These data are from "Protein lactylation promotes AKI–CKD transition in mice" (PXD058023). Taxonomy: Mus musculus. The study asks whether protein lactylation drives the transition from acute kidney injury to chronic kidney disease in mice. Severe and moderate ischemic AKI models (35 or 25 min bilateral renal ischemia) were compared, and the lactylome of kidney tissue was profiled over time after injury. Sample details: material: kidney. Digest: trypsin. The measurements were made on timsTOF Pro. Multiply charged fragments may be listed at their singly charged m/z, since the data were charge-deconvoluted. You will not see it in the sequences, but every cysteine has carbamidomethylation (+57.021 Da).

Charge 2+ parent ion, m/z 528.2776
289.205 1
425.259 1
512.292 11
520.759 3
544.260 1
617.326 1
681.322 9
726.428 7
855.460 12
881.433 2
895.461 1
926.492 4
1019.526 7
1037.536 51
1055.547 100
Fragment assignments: y3 425.259, y4 512.292, y5 726.428, y6 855.460, y7 926.492, b4 544.260, b7 881.433, p 1055.547
Rank 1: EAEK[+86.0368]SHLR
Reliability: 0.90
Modified residues: hydroxyisobutyrylation on K4
Chemical formula: C44H74N14O16
Matched intensity: 65%
Cleavages seen: 6 of 7
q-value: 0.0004
Protein: Na(+)/H(+) exchange regulatory cofactor NHE-RF1 (Nherf1, P70441)
Location: 136-143